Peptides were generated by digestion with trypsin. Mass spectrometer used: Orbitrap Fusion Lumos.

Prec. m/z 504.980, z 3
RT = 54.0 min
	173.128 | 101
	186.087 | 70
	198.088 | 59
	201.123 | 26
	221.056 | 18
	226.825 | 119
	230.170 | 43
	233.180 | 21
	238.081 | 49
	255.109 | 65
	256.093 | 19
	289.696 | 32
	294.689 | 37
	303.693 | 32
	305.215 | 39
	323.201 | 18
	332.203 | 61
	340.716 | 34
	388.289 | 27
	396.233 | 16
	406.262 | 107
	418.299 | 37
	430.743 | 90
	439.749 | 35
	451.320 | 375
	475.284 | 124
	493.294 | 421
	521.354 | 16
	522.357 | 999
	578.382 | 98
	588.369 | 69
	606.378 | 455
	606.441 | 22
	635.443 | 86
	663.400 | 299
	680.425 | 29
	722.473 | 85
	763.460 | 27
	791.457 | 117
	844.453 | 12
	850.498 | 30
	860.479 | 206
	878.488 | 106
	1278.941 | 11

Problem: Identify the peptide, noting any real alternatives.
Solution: [+304.2071]-TSLGQSIAK[+304.2071]
Posterior probability: 0.99

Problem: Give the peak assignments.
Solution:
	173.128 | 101 internal-SL-CO
	186.087 | 70 internal-GQ
	198.088 | 59 none
	201.123 | 26 internal-SL
	221.056 | 18 none
	226.825 | 119 none
	230.170 | 43 none
	233.180 | 21 none
	238.081 | 49 none
	255.109 | 65 none
	256.093 | 19 none
	289.696 | 32 none
	294.689 | 37 none
	303.693 | 32 none
	305.215 | 39 tag ion
	323.201 | 18 none
	332.203 | 61 none
	340.716 | 34 none
	388.289 | 27 none
	396.233 | 16 none
	406.262 | 107 b1
	418.299 | 37 none
	430.743 | 90 none
	439.749 | 35 none
	451.320 | 375 y1
	475.284 | 124 b2-H2O
	493.294 | 421 b2
	521.354 | 16 none
	522.357 | 999 y2
	578.382 | 98 a3
	588.369 | 69 b3-H2O
	606.378 | 455 b3
	606.441 | 22 none
	635.443 | 86 y3
	663.400 | 299 b4
	680.425 | 29 none
	722.473 | 85 y4
	763.460 | 27 a5
	791.457 | 117 b5
	844.453 | 12 none
	850.498 | 30 a6
	860.479 | 206 b6-H2O
	878.488 | 106 b6
	1278.941 | 11 none

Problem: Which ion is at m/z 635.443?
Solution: m/z 635.443 represents y3, namely the last 3 residues (IAK), charge 1+.

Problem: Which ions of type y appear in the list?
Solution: y1, y2, y3 and y4.